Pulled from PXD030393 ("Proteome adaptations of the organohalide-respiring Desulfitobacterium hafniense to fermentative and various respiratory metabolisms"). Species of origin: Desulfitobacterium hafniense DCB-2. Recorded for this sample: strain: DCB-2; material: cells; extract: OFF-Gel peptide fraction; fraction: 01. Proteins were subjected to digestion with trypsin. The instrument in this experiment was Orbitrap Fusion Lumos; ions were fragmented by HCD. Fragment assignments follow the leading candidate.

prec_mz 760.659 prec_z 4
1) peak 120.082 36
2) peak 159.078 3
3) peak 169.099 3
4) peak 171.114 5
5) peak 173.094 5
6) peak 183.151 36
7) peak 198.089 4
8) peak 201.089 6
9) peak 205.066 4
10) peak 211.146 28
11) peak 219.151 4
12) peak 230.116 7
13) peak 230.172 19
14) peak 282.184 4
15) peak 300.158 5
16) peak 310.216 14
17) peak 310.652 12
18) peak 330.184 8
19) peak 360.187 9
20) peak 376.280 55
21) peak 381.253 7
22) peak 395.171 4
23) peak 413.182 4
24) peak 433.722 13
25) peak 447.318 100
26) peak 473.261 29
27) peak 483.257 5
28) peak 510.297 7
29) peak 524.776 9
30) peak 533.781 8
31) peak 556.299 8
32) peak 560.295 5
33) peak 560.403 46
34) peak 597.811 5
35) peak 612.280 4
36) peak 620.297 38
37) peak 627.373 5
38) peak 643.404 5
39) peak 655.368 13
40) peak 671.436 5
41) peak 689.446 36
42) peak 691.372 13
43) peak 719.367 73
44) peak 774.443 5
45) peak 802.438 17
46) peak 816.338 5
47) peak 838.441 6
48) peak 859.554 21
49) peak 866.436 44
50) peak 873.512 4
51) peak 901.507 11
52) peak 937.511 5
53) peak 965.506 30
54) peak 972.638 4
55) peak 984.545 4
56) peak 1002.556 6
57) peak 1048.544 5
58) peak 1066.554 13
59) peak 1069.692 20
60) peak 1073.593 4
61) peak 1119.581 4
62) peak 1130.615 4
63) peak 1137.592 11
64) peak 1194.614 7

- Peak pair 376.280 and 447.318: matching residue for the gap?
  The match is alanine (A): gap 71.038, residue mass 71.037.

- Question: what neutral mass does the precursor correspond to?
  3038.607 Da, calculated as (m/z − 1.00728) × 4.

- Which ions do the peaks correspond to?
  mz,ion
447.318,y2
719.367,b5
376.280,y1
560.403,y3
866.436,b6
620.297,b4
689.446,y4
183.151,int. PI-CO
120.082,imm. F
965.506,b7
473.261,b3
211.146,int. PI
859.554,y6
1069.692,y8
230.172,whole tag
802.438,b6-CH4SO
310.216,int. PIV
691.372,a5
655.368,b5-CH4SO
1066.554,b8
901.507,b7-CH4SO
1137.592,b9
556.299,b4-CH4SO
381.253,int. APIV
1194.614,b10
230.116,int. TAG
510.297,int. PIVAE
1002.556,b8-CH4SO
201.089,int. AE
838.441,a6
171.114,int. VA
1048.544,b8-H2O
300.158,int. VAE
937.511,a7
671.436,y4-H2O
173.094,int. TA
205.066,int. GM(ox)
282.184,int. API
1130.615,b10-CH4SO
1119.581,b9-H2O
972.638,y7
1073.593,b9-CH4SO
169.099,int. AP
159.078,int. GT

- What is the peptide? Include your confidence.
  (tmt)-GADM(ox)VFVTAGM(ox)GGGTGTGAAPIVAEIAK(tmt)
How sure: firm, 99%